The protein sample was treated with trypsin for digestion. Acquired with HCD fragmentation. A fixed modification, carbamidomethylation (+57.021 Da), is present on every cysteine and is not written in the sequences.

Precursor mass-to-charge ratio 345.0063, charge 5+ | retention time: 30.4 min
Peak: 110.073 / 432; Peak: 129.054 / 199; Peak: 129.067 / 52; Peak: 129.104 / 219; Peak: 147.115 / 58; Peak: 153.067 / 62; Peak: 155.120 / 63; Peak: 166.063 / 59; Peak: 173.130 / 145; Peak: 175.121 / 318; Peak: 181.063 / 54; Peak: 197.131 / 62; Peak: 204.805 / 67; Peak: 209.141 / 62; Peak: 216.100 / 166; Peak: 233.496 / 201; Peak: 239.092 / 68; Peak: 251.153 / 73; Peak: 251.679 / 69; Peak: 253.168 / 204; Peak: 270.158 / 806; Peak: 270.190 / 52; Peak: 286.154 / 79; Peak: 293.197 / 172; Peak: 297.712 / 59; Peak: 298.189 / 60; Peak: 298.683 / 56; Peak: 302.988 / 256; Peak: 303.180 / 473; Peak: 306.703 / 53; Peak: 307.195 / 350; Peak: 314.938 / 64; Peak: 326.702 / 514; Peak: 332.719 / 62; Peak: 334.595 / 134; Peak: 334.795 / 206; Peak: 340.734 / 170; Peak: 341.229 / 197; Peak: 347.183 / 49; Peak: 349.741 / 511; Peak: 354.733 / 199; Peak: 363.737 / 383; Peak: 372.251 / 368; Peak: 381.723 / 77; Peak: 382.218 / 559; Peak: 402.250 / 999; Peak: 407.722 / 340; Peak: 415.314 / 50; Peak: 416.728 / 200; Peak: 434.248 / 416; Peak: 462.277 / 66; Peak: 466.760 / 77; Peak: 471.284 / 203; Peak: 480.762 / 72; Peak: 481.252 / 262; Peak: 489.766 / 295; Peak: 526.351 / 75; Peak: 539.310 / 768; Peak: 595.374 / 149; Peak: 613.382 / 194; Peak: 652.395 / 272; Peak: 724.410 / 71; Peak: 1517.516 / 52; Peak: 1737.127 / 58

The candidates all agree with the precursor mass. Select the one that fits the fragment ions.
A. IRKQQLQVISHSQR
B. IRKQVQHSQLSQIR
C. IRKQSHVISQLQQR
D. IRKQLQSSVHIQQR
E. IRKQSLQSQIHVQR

The answer is IRKQSLQSQIHVQR, option E.

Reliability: confident, 99%
Ion assignments: 175.121 y1+, 303.180 y2+, 402.250 y3+, 539.310 y4+, 270.158 y4++, 652.395 y5+, 326.702 y5++, 434.248 y7++, 526.351 b4+, 613.382 b5+, 307.195 b5++, 363.737 b6++, 471.284 b8++, 286.154 y2-NH3+, 382.218 y6-NH3++, 489.766 y8-NH3++, 253.168 b2-NH3+, 595.374 b5-H2O+, 298.189 b5-H2O++, 298.683 b5-NH3++, 354.733 b6-H2O++, 462.277 b8-H2O++, 216.100 internal-QS, 251.153 internal-IH, 110.073 imm. H